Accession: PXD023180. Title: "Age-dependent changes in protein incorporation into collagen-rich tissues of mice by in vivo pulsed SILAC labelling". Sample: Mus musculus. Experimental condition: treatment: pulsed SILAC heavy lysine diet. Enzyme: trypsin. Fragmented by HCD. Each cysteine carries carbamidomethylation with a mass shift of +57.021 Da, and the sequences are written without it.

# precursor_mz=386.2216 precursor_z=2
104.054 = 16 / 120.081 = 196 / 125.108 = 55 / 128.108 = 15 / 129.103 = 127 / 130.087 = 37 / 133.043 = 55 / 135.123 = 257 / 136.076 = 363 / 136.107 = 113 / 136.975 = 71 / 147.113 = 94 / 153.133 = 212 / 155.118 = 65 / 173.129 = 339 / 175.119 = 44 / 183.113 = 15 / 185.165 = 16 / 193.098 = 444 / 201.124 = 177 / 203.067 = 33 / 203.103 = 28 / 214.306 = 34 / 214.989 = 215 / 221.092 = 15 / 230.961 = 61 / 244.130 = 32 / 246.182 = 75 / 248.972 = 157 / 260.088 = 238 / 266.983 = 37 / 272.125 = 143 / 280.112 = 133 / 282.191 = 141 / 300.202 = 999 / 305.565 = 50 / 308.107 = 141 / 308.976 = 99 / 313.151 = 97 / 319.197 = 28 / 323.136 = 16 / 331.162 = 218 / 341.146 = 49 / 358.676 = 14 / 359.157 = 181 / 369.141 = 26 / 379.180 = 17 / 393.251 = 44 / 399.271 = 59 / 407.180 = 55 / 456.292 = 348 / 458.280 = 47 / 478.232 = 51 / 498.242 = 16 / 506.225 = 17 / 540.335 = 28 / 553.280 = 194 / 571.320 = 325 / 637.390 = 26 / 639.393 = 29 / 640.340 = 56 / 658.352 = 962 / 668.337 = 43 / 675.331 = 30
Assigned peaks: Imm-F at 120.081; y1-H2O at 135.123; y1-NH3 at 136.107; y1 at 153.133; a2 at 173.129; b2-H2O at 183.113; b2 at 201.124; internal SD at 203.067; internal SDG at 260.088; internal DGV at 272.125; y2-H2O at 282.191; y2 at 300.202; internal SDGV at 359.157; y3 at 399.271; y4 at 456.292; y5 at 571.320; y6-H2O at 640.340; y6 at 658.352
Peptide call: LSDGVFK[+6.0201] (0.99)
Mods: a heavy SILAC label on K7; Formula: C29[13C]6H56N8O11; Precursor mass error: +2.2 ppm; Bonds covered: 6 of 6; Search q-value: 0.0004; From protein: Prolargin (Prelp, Q9JK53)